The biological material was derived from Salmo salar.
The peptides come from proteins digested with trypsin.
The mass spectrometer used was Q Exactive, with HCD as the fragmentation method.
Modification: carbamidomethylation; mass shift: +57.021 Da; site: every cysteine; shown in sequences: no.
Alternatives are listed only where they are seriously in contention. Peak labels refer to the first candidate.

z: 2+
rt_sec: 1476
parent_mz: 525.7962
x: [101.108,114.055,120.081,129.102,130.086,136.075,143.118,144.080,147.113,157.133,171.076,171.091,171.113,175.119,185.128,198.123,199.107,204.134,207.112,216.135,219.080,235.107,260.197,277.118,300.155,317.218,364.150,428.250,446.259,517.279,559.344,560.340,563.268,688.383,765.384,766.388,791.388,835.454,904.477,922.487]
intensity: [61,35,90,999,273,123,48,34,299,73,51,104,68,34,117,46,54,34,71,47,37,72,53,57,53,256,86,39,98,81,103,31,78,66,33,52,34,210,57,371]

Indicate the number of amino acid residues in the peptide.
Number of residues: 9.

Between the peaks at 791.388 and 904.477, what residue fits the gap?
Peak-to-peak difference 113.089; matches leucine or isoleucine (L/I), residue mass 113.084.

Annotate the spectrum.
147.113 y1 | 260.197 y2 | 317.218 y3 | 446.259 y4 | 559.344 y5 | 688.383 y6 | 835.454 y7 | 922.487 y8 | 216.135 b2 | 791.388 b7 | 904.477 b8 | 129.102 y1-H2O | 130.086 y1-NH3 | 428.250 y4-H2O | 198.123 b2-H2O | 199.107 b2-NH3 | 101.108 a1 | 517.279 prec-NH3²⁺ | 143.118 int GL-CO | 171.113 int GL | 207.112 int SF-CO | 235.107 int SF | 277.118 int FE | 300.155 int IEG | 364.150 int SFE | 120.081 imm(F)

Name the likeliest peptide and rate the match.
KSFEIEGLK
Estimated probability: 99%
Lower-ranked matches: n/a

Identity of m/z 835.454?
The signal at m/z 835.454 corresponds to y7, namely the last 7 residues (FEIEGLK), charge 1+.

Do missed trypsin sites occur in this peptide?
1 in total, after K1.